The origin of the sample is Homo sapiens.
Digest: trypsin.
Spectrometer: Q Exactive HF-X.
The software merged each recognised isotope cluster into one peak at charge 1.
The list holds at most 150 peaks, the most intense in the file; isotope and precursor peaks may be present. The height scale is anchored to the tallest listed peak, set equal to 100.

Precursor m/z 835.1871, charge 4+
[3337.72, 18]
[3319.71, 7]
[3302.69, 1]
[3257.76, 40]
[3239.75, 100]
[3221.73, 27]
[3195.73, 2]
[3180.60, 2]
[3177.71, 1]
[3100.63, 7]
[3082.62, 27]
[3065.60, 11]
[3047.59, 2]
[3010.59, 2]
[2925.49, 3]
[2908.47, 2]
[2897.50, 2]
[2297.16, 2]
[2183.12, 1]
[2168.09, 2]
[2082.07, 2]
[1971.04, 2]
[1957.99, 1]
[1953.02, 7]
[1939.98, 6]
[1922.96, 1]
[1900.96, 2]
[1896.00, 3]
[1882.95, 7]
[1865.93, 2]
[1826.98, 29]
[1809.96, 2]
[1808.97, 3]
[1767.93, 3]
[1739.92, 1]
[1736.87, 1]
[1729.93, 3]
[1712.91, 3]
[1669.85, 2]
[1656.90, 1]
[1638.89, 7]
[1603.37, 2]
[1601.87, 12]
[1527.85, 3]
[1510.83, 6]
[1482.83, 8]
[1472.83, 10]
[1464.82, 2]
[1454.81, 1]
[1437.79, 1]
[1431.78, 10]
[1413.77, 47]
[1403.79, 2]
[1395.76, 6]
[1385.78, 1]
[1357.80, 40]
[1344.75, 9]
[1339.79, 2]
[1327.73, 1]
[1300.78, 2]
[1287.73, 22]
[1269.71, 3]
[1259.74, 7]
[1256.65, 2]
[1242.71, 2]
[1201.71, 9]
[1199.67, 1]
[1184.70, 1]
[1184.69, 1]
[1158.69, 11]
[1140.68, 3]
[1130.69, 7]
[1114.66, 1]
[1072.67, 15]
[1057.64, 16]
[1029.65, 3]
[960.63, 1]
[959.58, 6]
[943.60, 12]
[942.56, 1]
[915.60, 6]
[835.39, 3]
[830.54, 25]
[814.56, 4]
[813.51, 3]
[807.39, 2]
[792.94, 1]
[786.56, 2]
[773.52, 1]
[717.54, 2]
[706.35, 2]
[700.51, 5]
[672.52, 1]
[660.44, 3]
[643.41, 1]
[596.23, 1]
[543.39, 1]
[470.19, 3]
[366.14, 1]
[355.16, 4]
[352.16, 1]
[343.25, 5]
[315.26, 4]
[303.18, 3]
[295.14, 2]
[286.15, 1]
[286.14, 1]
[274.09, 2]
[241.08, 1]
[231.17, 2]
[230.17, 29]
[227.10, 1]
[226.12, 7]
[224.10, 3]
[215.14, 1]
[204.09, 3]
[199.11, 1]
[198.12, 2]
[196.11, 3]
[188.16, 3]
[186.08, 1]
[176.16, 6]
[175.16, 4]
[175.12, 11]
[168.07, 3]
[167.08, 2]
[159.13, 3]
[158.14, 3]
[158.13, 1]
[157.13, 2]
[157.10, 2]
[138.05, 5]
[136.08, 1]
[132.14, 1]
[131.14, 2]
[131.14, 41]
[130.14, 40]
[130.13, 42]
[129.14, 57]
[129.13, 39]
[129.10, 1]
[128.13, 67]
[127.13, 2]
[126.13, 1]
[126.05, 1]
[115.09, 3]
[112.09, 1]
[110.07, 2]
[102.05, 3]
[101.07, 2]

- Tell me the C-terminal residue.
  Arginine, R.

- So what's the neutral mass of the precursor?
  3336.719 Da, from (m/z − 1.00728) × 4.

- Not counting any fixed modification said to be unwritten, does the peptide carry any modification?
  Modified: yes (a TMT 6/10/11-plex tag on the N-terminus, a TMT 6/10/11-plex tag on K2, phosphorylation on S9 and a TMT 6/10/11-plex tag on K21).

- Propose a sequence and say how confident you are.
  (+229.16)-IK(+229.16)NENTEGS(+79.97)PQEDGVELEGLK(+229.16)QR
Probability correct: 99%

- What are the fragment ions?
  175.12,y1
303.18,y2
660.44,y3
773.52,y4
830.54,y5
959.58,y6
1072.67,y7
1201.71,y8
1300.78,y9
1357.80,y10
1472.83,y11
1601.87,y12
1729.93,y13
1826.98,y14
343.25,b1
700.51,b2
814.56,b3
943.60,b4
1057.64,b5
1158.69,b6
1287.73,b7
1344.75,b8
1736.87,b11
286.15,y2-17
643.41,y3-17
813.51,y5-17
942.56,y6-17
1184.69,y8-17
1339.79,y10-18
1454.81,y11-18
1712.91,y13-17
1808.97,y14-18
1896.00,y15-98
1953.02,y16-98
2082.07,y17-98
2183.12,y18-98
2297.16,y19-98
2897.50,y22-98
1140.68,b6-18
1269.71,b7-18
1327.73,b8-17
1413.77,b9-98
1510.83,b10-98
1638.89,b11-98
1767.93,b12-98
1882.95,b13-98
1939.98,b14-98
2168.09,b16-98
315.26,a1
672.52,a2
786.56,a3
915.60,a4
1029.65,a5
1130.69,a6
1259.74,a7
3337.72,prec
129.10,internal GV-28
157.10,internal GV
198.12,internal PQ-28
226.12,internal PQ
286.14,internal GVE
355.16,internal PQE
470.19,internal PQED
101.07,immonium Q
102.05,immonium E
112.09,immonium R-17
230.17,whole tag
126.13,tag reporter
127.13,tag reporter
128.13,tag reporter
129.13,tag reporter
129.14,tag reporter
130.13,tag reporter
130.14,tag reporter
131.14,tag reporter
131.14,tag reporter
132.14,tag reporter iso1
231.17,whole tag iso1
1809.96,y14-18 iso1

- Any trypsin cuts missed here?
  2, namely after K2 and K21.

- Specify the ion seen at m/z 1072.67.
  You are looking at y7 at m/z 1072.67, which corresponds to the last 7 residues (LEGLKQR), charge 1+.

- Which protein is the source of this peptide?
  DNA topoisomerase 2-alpha (TOP2A, P11388), residues 1239 to 1261.

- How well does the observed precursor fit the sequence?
  The computed m/z is 835.1866; the error is therefore +0.7 ppm.